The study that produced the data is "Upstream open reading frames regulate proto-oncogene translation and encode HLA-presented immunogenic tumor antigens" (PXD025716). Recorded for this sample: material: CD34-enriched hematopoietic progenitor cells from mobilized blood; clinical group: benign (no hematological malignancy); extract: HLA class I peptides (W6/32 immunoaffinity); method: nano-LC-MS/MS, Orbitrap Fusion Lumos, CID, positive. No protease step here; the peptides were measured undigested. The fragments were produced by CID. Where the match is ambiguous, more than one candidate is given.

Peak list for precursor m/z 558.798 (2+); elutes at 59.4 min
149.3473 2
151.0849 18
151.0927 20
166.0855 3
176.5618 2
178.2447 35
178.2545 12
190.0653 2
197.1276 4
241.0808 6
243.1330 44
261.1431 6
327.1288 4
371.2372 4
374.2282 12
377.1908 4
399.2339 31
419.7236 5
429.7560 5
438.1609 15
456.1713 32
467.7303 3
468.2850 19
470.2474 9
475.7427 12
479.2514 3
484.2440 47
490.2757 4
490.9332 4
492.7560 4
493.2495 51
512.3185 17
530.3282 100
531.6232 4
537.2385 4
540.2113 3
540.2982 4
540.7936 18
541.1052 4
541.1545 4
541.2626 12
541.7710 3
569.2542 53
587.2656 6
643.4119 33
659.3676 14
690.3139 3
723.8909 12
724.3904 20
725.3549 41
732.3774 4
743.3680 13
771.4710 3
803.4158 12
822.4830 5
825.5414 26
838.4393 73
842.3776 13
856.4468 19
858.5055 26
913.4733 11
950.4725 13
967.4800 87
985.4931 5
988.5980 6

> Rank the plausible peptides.
EESQIRIEL
Conf.: very high
Close rivals: nothing close

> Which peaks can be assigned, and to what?
b_2-H2O+ (241.0808), y_2-H2O+ (243.1330), y_2+ (261.1431), y_3+ (374.2282), int(RIE) (399.2339), b_7-H2O++ (419.7236), y_7++ (429.7560), b_4-H2O+ (456.1713), b_8-H2O++ (484.2440), b_8++ (493.2495), y_4-H2O+ (512.3185), y_4+ (530.3282), b_5-H2O+ (569.2542), b_5+ (587.2656), y_5+ (643.4119), b_6-H2O+ (725.3549), b_6+ (743.3680), y_6+ (771.4710), b_7-H2O+ (838.4393), b_7+ (856.4468), y_7+ (858.5055), b_8-H2O+ (967.4800), b_8+ (985.4931)

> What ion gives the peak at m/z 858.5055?
The signal at m/z 858.5055 corresponds to y_7+, namely the last 7 residues (SQIRIEL), charge 1+.

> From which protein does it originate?
Rho-associated protein kinase 2 (ROCK2, O75116), residues 1097 to 1105.

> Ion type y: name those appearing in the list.
y2, y3, y4, y5, y6 and y7.

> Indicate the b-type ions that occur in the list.
b5, b6, b7 and b8.